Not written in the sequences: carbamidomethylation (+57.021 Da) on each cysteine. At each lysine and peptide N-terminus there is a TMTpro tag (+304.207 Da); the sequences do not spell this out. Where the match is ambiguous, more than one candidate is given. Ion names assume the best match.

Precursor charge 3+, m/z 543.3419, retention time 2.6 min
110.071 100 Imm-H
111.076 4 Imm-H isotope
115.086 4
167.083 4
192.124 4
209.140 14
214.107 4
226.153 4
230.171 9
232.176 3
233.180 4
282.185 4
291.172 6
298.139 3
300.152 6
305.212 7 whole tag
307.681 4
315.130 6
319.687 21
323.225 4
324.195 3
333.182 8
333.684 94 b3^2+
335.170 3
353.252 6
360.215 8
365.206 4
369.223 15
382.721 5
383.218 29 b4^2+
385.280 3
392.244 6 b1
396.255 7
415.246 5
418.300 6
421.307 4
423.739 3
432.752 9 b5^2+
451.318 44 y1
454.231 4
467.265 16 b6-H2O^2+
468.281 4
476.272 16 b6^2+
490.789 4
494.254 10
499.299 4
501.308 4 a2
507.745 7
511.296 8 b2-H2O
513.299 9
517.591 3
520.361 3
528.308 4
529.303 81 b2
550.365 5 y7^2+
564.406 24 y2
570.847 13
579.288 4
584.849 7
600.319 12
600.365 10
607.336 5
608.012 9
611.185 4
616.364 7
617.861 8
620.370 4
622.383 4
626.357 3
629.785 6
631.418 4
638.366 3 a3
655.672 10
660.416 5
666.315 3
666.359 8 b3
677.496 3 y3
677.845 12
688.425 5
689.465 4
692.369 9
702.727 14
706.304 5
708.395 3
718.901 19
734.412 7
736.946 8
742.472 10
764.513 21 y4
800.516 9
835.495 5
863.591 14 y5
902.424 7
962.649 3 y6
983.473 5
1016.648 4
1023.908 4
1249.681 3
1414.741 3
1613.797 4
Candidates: {"SHHVVSLLK": 0.99}
Theoretical neutral mass: 1627.0067 Da | Precursor error: -1.7 ppm | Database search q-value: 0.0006 | Protein match: Long-chain fatty acid transport protein 6 (SLC27A6, Q9Y2P4) | Protein's organism: Homo sapiens | Neutral mass: 1627.004 Da | Order not fixed by the main ion series: none

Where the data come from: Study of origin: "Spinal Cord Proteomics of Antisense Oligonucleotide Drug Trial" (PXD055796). This sample is of Homo sapiens origin. Sample conditions: run type: fraction series; material: spinal cord tissue; extract: high-pH reversed-phase peptide fraction; fraction: 25. Proteins were proteolysed with trypsin. How were the spectra acquired? On Orbitrap Astral, using HCD.